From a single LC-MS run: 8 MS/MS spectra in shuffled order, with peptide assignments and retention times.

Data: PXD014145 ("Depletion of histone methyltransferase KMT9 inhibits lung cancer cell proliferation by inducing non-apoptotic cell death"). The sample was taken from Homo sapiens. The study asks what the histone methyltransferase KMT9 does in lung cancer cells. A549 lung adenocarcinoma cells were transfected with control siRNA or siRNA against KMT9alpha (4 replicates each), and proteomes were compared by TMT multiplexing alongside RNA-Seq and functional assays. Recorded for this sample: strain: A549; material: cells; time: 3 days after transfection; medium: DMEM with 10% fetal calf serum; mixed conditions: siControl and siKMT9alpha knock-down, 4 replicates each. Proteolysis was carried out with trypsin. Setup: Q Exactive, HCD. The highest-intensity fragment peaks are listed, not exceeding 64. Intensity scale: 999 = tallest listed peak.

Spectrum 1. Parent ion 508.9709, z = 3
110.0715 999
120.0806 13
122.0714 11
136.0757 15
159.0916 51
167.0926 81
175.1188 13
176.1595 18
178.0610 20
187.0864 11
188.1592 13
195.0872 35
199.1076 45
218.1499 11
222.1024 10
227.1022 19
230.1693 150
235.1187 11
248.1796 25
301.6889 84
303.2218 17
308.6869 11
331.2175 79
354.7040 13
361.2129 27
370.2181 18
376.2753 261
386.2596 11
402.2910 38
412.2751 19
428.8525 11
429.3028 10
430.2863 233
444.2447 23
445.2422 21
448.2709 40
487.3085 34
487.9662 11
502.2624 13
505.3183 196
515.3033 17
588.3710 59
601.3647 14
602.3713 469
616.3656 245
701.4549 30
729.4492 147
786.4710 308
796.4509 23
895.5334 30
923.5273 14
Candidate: [+229.1629]-TVWLGHPEK[+229.1629], 0.99
Peak labels:
110.0715 999 imm(H)
120.0806 13 unknown
122.0714 11 unknown
136.0757 15 unknown
159.0916 51 imm(W)
167.0926 81 internal GH-CO
175.1188 13 unknown
176.1595 18 unknown
178.0610 20 unknown
187.0864 11 unknown
188.1592 13 unknown
195.0872 35 internal GH
199.1076 45 internal PE-CO
218.1499 11 unknown
222.1024 10 unknown
227.1022 19 internal PE
230.1693 150 tag ion
235.1187 11 internal HP
248.1796 25 unknown
301.6889 84 y3++
303.2218 17 a1
308.6869 11 unknown
331.2175 79 b1
354.7040 13 unknown
361.2129 27 y4-H2O++
370.2181 18 y4++
376.2753 261 y1
386.2596 11 unknown
402.2910 38 a2
412.2751 19 b2-H2O
428.8525 11 unknown
429.3028 10 unknown
430.2863 233 b2
444.2447 23 unknown
445.2422 21 unknown
448.2709 40 unknown
487.3085 34 y2-H2O
487.9662 11 unknown
502.2624 13 unknown
505.3183 196 y2
515.3033 17 unknown
588.3710 59 a3
601.3647 14 unknown
602.3713 469 y3
616.3656 245 b3
701.4549 30 a4
729.4492 147 b4
786.4710 308 b5
796.4509 23 y5
895.5334 30 a6
923.5273 14 b6
Retention time: 36.0 min

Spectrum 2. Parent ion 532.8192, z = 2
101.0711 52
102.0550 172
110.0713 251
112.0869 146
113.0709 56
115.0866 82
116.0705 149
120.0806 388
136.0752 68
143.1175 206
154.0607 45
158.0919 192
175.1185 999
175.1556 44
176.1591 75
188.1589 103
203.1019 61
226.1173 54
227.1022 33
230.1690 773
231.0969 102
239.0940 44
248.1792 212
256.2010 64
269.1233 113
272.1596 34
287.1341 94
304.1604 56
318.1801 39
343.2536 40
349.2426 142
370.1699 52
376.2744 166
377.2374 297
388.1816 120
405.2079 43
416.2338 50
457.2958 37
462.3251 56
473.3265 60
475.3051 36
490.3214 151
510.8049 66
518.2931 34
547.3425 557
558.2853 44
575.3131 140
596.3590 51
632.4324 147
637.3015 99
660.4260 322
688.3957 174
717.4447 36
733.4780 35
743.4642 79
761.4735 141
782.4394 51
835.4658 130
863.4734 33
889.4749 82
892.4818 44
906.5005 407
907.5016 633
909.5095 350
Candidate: [+229.1629]-FLGLTER, 0.99
Peak labels:
101.0711 52 unknown
102.0550 172 imm(E)
110.0713 251 unknown
112.0869 146 imm(R-NH3)
113.0709 56 unknown
115.0866 82 unknown
116.0705 149 unknown
120.0806 388 imm(F)
136.0752 68 unknown
143.1175 206 unknown
154.0607 45 unknown
158.0919 192 y1-NH3
175.1185 999 y1
175.1556 44 unknown
176.1591 75 unknown
188.1589 103 unknown
203.1019 61 internal TE-CO
226.1173 54 unknown
227.1022 33 unknown
230.1690 773 tag ion
231.0969 102 internal TE
239.0940 44 unknown
248.1792 212 unknown
256.2010 64 unknown
269.1233 113 unknown
272.1596 34 internal GLT
287.1341 94 y2-NH3
304.1604 56 y2
318.1801 39 unknown
343.2536 40 unknown
349.2426 142 a1
370.1699 52 unknown
376.2744 166 unknown
377.2374 297 b1
388.1816 120 y3-NH3
405.2079 43 y3
416.2338 50 unknown
457.2958 37 unknown
462.3251 56 a2
473.3265 60 unknown
475.3051 36 unknown
490.3214 151 b2
510.8049 66 unknown
518.2931 34 y4
547.3425 557 b3
558.2853 44 y5-NH3
575.3131 140 y5
596.3590 51 unknown
632.4324 147 a4
637.3015 99 unknown
660.4260 322 b4
688.3957 174 y6
717.4447 36 unknown
733.4780 35 a5
743.4642 79 b5-H2O
761.4735 141 b5
782.4394 51 unknown
835.4658 130 unknown
863.4734 33 unknown
889.4749 82 unknown
892.4818 44 unknown
906.5005 407 unknown
907.5016 633 unknown
909.5095 350 unknown
Retention time: 46.4 min

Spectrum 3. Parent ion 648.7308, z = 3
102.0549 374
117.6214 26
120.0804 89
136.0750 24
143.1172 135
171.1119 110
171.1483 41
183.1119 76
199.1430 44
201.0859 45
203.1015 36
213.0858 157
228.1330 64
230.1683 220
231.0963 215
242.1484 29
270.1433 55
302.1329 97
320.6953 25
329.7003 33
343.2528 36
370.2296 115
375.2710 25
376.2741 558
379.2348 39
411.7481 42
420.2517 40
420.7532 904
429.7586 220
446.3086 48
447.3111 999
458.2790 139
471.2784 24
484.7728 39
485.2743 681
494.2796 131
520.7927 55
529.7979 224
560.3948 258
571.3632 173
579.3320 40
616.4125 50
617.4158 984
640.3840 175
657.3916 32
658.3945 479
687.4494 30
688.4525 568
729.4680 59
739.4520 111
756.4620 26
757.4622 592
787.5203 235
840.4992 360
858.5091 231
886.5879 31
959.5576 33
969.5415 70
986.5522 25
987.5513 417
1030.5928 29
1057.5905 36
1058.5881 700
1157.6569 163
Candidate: [+229.1629]-LDLSVTEAVVAGIAK[+229.1629], 0.99
Peak labels:
102.0549 374 imm(E)
117.6214 26 unknown
120.0804 89 unknown
136.0750 24 unknown
143.1172 135 internal AV-CO
171.1119 110 internal AV
171.1483 41 internal VV-CO
183.1119 76 unknown
199.1430 44 internal VV
201.0859 45 internal EA
203.1015 36 internal TE-CO
213.0858 157 internal TE-H2O
228.1330 64 internal VAG
230.1683 220 tag ion
231.0963 215 internal TE
242.1484 29 internal AGI
270.1433 55 unknown
302.1329 97 internal TEA
320.6953 25 unknown
329.7003 33 unknown
343.2528 36 b1
370.2296 115 unknown
375.2710 25 unknown
376.2741 558 y1
379.2348 39 unknown
411.7481 42 unknown
420.2517 40 unknown
420.7532 904 unknown
429.7586 220 unknown
446.3086 48 unknown
447.3111 999 y2
458.2790 139 b2
471.2784 24 unknown
484.7728 39 unknown
485.2743 681 unknown
494.2796 131 unknown
520.7927 55 unknown
529.7979 224 unknown
560.3948 258 y3
571.3632 173 b3
579.3320 40 unknown
616.4125 50 unknown
617.4158 984 y4
640.3840 175 b4-H2O
657.3916 32 unknown
658.3945 479 b4
687.4494 30 unknown
688.4525 568 y5
729.4680 59 a5
739.4520 111 b5-H2O
756.4620 26 unknown
757.4622 592 b5
787.5203 235 y6
840.4992 360 b6-H2O
858.5091 231 b6
886.5879 31 y7
959.5576 33 a7
969.5415 70 b7-H2O
986.5522 25 unknown
987.5513 417 b7
1030.5928 29 a8
1057.5905 36 unknown
1058.5881 700 b8
1157.6569 163 b9
Retention time: 68.7 min

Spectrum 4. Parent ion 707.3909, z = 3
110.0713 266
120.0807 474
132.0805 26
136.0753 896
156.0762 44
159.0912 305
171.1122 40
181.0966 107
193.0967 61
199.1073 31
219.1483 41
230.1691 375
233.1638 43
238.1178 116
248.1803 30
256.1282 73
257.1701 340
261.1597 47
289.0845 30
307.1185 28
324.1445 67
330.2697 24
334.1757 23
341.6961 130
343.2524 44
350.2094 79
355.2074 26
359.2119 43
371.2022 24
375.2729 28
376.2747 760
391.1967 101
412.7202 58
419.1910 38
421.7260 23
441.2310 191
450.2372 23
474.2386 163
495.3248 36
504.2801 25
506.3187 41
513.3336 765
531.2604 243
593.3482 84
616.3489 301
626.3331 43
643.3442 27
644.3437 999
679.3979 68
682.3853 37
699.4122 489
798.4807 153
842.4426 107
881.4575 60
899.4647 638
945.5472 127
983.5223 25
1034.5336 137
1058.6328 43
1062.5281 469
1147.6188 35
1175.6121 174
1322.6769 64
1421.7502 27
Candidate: [+229.1629]-EDGLPTGYLFVWHK[+229.1629], 0.99
Peak labels:
110.0713 266 imm(H)
120.0807 474 imm(F)
132.0805 26 unknown
136.0753 896 imm(Y)
156.0762 44 unknown
159.0912 305 imm(W)
171.1122 40 internal GL
181.0966 107 internal PT-H2O
193.0967 61 unknown
199.1073 31 internal PT
219.1483 41 unknown
230.1691 375 tag ion
233.1638 43 internal LF-CO
238.1178 116 internal PTG-H2O
248.1803 30 unknown
256.1282 73 internal PTG
257.1701 340 y2++
261.1597 47 internal LF
289.0845 30 unknown
307.1185 28 unknown
324.1445 67 internal WH
330.2697 24 unknown
334.1757 23 internal GYL
341.6961 130 y3-NH3++
343.2524 44 unknown
350.2094 79 y3++
355.2074 26 unknown
359.2119 43 b1
371.2022 24 unknown
375.2729 28 unknown
376.2747 760 y1
391.1967 101 unknown
412.7202 58 unknown
419.1910 38 internal PTGY
421.7260 23 unknown
441.2310 191 unknown
450.2372 23 unknown
474.2386 163 b2
495.3248 36 y2-H2O
504.2801 25 unknown
506.3187 41 unknown
513.3336 765 y2
531.2604 243 b3
593.3482 84 unknown
616.3489 301 a4
626.3331 43 b4-H2O
643.3442 27 unknown
644.3437 999 b4
679.3979 68 unknown
682.3853 37 y3-NH3
699.4122 489 y3
798.4807 153 y4
842.4426 107 b6
881.4575 60 b7-H2O
899.4647 638 b7
945.5472 127 y5
983.5223 25 unknown
1034.5336 137 a8
1058.6328 43 y6
1062.5281 469 b8
1147.6188 35 a9
1175.6121 174 b9
1322.6769 64 b10
1421.7502 27 b11
Retention time: 63.4 min

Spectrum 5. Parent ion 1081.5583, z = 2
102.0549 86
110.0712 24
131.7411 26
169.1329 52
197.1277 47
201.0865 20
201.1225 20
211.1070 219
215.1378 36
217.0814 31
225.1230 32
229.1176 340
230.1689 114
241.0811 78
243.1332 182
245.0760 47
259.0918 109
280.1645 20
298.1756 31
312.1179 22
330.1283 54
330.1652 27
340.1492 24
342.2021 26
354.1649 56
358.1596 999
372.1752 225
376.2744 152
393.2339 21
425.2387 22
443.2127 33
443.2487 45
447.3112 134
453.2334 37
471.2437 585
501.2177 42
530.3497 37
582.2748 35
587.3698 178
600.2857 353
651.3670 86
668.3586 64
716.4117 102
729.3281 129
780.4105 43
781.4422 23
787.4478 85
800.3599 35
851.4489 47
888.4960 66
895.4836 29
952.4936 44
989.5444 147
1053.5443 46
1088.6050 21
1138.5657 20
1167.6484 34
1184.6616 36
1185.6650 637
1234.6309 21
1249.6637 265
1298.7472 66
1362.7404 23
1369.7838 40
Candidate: [+42.0106]-SVELEEALPVTTAEGM[+15.9949]AK[+229.1629], 0.99
Peak labels:
102.0549 86 a1
110.0712 24 unknown
131.7411 26 unknown
169.1329 52 internal PV-CO
197.1277 47 internal PV
201.0865 20 internal EA
201.1225 20 a2
211.1070 219 b2-H2O
215.1378 36 internal EL-CO
217.0814 31 unknown
225.1230 32 internal EL-H2O
229.1176 340 b2
230.1689 114 tag ion
241.0811 78 internal EE-H2O
243.1332 182 internal EL
245.0760 47 unknown
259.0918 109 internal EE
280.1645 20 internal PVT-H2O
298.1756 31 internal PVT
312.1179 22 internal EEA-H2O
330.1283 54 internal EEA
330.1652 27 a3
340.1492 24 b3-H2O
342.2021 26 internal VEL
354.1649 56 internal ELE-H2O
358.1596 999 b3
372.1752 225 internal ELE
376.2744 152 y1
393.2339 21 unknown
425.2387 22 unknown
443.2127 33 internal LEEA
443.2487 45 a4
447.3112 134 y2
453.2334 37 b4-H2O
471.2437 585 b4
501.2177 42 internal ELEE
530.3497 37 y3-CH4SO
582.2748 35 b5-H2O
587.3698 178 y4-CH4SO
600.2857 353 b5
651.3670 86 y4
668.3586 64 unknown
716.4117 102 y5-CH4SO
729.3281 129 b6
780.4105 43 y5
781.4422 23 unknown
787.4478 85 y6-CH4SO
800.3599 35 b7
851.4489 47 y6
888.4960 66 y7-CH4SO
895.4836 29 unknown
952.4936 44 y7
989.5444 147 y8-CH4SO
1053.5443 46 y8
1088.6050 21 y9-CH4SO
1138.5657 20 unknown
1167.6484 34 unknown
1184.6616 36 unknown
1185.6650 637 y10-CH4SO
1234.6309 21 unknown
1249.6637 265 y10
1298.7472 66 y11-CH4SO
1362.7404 23 y11
1369.7838 40 y12-CH4SO
Retention time: 63.2 min

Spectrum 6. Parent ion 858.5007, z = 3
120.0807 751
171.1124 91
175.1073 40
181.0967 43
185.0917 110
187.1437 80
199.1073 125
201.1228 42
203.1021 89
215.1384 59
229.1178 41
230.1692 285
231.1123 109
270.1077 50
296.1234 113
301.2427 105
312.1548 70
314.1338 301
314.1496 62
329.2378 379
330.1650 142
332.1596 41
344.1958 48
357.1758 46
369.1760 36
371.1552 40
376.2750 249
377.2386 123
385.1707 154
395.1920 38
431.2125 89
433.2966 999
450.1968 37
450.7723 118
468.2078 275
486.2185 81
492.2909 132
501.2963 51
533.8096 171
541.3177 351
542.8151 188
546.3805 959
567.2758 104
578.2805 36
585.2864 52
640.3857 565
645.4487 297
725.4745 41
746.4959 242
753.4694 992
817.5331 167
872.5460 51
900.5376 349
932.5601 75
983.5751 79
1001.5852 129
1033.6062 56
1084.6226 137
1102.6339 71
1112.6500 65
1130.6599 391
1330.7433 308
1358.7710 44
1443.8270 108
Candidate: [+229.1629]-VPDVLFTTIDLPTDATVIGK[+229.1629], 0.99
Peak labels:
120.0807 751 imm(F)
171.1124 91 internal IG
175.1073 40 internal TT-CO
181.0967 43 internal PT-H2O
185.0917 110 internal TT-H2O
187.1437 80 internal TI-CO
199.1073 125 internal PT
201.1228 42 internal TV
203.1021 89 internal TT
215.1384 59 internal TI
229.1178 41 internal ID
230.1692 285 tag ion
231.1123 109 unknown
270.1077 50 unknown
296.1234 113 internal PTD-H2O
301.2427 105 a1
312.1548 70 internal PDV
314.1338 301 internal PTD
314.1496 62 unknown
329.2378 379 b1
330.1650 142 internal TID
332.1596 41 unknown
344.1958 48 unknown
357.1758 46 unknown
369.1760 36 unknown
371.1552 40 unknown
376.2750 249 y1
377.2386 123 unknown
385.1707 154 internal PTDA
395.1920 38 unknown
431.2125 89 internal TTID
433.2966 999 y2
450.1968 37 unknown
450.7723 118 unknown
468.2078 275 unknown
486.2185 81 internal PTDAT
492.2909 132 unknown
501.2963 51 unknown
533.8096 171 unknown
541.3177 351 b3
542.8151 188 unknown
546.3805 959 y3
567.2758 104 unknown
578.2805 36 unknown
585.2864 52 internal PTDATV
640.3857 565 b4
645.4487 297 y4
725.4745 41 a5
746.4959 242 y5
753.4694 992 b5
817.5331 167 y6
872.5460 51 a6
900.5376 349 b6
932.5601 75 y7
983.5751 79 b7-H2O
1001.5852 129 b7
1033.6062 56 y8
1084.6226 137 b8-H2O
1102.6339 71 b8
1112.6500 65 y9-H2O
1130.6599 391 y9
1330.7433 308 b10
1358.7710 44 y11
1443.8270 108 b11
Retention time: 69.9 min

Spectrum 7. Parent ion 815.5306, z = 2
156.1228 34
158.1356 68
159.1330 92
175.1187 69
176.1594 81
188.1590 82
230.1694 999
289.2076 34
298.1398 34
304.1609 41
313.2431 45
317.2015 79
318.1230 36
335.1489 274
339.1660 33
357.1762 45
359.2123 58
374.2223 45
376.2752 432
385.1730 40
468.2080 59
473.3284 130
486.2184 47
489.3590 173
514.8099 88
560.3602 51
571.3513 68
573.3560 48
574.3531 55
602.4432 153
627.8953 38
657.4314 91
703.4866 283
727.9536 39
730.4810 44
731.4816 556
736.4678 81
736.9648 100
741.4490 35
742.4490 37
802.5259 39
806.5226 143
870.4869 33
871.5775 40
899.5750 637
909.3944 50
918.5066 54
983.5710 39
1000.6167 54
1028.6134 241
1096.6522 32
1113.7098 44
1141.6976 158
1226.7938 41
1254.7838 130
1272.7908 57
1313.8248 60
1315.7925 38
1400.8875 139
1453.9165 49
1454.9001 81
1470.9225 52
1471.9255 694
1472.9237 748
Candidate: [+229.1629]-SGK[+229.1629]PAELLK[+229.1629], 0.99
Peak labels:
156.1228 34 unknown
158.1356 68 unknown
159.1330 92 unknown
175.1187 69 unknown
176.1594 81 unknown
188.1590 82 unknown
230.1694 999 tag ion
289.2076 34 a1
298.1398 34 internal PAE
304.1609 41 unknown
313.2431 45 unknown
317.2015 79 b1
318.1230 36 unknown
335.1489 274 unknown
339.1660 33 unknown
357.1762 45 unknown
359.2123 58 unknown
374.2223 45 b2
376.2752 432 y1
385.1730 40 unknown
468.2080 59 unknown
473.3284 130 unknown
486.2184 47 unknown
489.3590 173 y2
514.8099 88 b6++
560.3602 51 unknown
571.3513 68 b7++
573.3560 48 unknown
574.3531 55 unknown
602.4432 153 y3
627.8953 38 b8++
657.4314 91 y8++
703.4866 283 a3
727.9536 39 unknown
730.4810 44 unknown
731.4816 556 b3
736.4678 81 unknown
736.9648 100 unknown
741.4490 35 unknown
742.4490 37 unknown
802.5259 39 y5
806.5226 143 p-H2O++
870.4869 33 unknown
871.5775 40 a5
899.5750 637 b5
909.3944 50 unknown
918.5066 54 unknown
983.5710 39 unknown
1000.6167 54 a6
1028.6134 241 b6
1096.6522 32 unknown
1113.7098 44 a7
1141.6976 158 b7
1226.7938 41 a8
1254.7838 130 b8
1272.7908 57 unknown
1313.8248 60 unknown
1315.7925 38 unknown
1400.8875 139 unknown
1453.9165 49 unknown
1454.9001 81 unknown
1470.9225 52 unknown
1471.9255 694 unknown
1472.9237 748 unknown
Retention time: 35.0 min

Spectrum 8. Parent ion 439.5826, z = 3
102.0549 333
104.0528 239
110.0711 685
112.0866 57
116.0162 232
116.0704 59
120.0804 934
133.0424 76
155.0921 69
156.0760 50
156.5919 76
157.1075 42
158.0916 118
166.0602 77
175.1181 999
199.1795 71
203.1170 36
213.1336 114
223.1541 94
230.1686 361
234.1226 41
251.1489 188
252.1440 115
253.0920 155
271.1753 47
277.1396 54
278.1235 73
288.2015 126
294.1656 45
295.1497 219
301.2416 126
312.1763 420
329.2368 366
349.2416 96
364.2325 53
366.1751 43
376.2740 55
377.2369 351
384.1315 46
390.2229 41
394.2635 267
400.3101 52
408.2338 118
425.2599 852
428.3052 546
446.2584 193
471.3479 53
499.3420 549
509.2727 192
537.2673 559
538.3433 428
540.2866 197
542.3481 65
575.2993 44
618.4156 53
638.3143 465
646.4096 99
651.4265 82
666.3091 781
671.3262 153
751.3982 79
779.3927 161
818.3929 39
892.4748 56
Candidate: [+229.1629]-VVAFMDHIR, 0.99
Peak labels:
102.0549 333 unknown
104.0528 239 imm(M)
110.0711 685 imm(H)
112.0866 57 imm(R-NH3)
116.0162 232 unknown
116.0704 59 unknown
120.0804 934 imm(F)
133.0424 76 unknown
155.0921 69 unknown
156.0760 50 unknown
156.5919 76 unknown
157.1075 42 y1-H2O
158.0916 118 y1-NH3
166.0602 77 unknown
175.1181 999 y1
199.1795 71 unknown
203.1170 36 unknown
213.1336 114 y3++
223.1541 94 internal HI-CO
230.1686 361 tag ion
234.1226 41 unknown
251.1489 188 internal HI
252.1440 115 unknown
253.0920 155 internal DH
271.1753 47 y2-NH3
277.1396 54 unknown
278.1235 73 unknown
288.2015 126 y2
294.1656 45 unknown
295.1497 219 unknown
301.2416 126 a1
312.1763 420 unknown
329.2368 366 b1
349.2416 96 unknown
364.2325 53 unknown
366.1751 43 internal DHI
376.2740 55 unknown
377.2369 351 unknown
384.1315 46 internal MDH
390.2229 41 unknown
394.2635 267 unknown
400.3101 52 a2
408.2338 118 y3-NH3
425.2599 852 y3
428.3052 546 b2
446.2584 193 unknown
471.3479 53 a3
499.3420 549 b3
509.2727 192 unknown
537.2673 559 unknown
538.3433 428 unknown
540.2866 197 y4
542.3481 65 unknown
575.2993 44 unknown
618.4156 53 a4
638.3143 465 unknown
646.4096 99 b4
651.4265 82 unknown
666.3091 781 unknown
671.3262 153 y5
751.3982 79 unknown
779.3927 161 unknown
818.3929 39 y6
892.4748 56 b6
Retention time: 45.4 min